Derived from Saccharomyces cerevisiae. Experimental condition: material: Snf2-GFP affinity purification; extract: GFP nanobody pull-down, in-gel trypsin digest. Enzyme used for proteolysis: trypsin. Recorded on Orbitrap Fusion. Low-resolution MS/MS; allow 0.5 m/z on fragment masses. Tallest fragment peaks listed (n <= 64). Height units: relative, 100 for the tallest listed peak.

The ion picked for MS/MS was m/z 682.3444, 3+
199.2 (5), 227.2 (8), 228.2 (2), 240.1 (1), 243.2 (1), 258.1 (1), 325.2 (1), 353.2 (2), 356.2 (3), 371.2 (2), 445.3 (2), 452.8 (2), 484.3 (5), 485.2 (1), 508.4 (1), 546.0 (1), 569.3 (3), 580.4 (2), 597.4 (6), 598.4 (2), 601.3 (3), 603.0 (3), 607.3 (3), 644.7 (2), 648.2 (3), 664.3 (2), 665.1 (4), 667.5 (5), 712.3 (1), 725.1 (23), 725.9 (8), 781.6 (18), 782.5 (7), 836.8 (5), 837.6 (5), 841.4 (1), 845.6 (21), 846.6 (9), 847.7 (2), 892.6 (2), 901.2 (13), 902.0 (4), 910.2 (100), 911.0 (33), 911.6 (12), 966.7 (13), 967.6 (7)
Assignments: 603.0: y_9++; 667.5: y_10++ +E; 725.1: y_11++ +D; 781.6: y_12++ +I; 845.6: y_13++ +Q; 910.2: y_14++ +E; 966.7: y_15++ +L; 644.7: y_15+++; 227.2: b_2 +IL; 356.2: b_3 +E; 484.3: b_4 +Q; 597.4: b_5 +I; 199.2: a_2; 569.3: a_5; 901.2: y_14-H2O++ or y_14-NH3++; 485.2: b_4 13C; 598.4: b_5 13C
ID: ILEQIDENWSKE[Carbamidomethyl]DLQK
Match confidence: 45%
Next best: ILEQIDENWSKED[Carbamidomethyl]LQK, probability 20%; ILEQIDENWSK[Carbamidomethyl]EDLQK, probability 5%
Too few site-determining ions to place the modification firmly.
Neutral mass: 2044.011 Da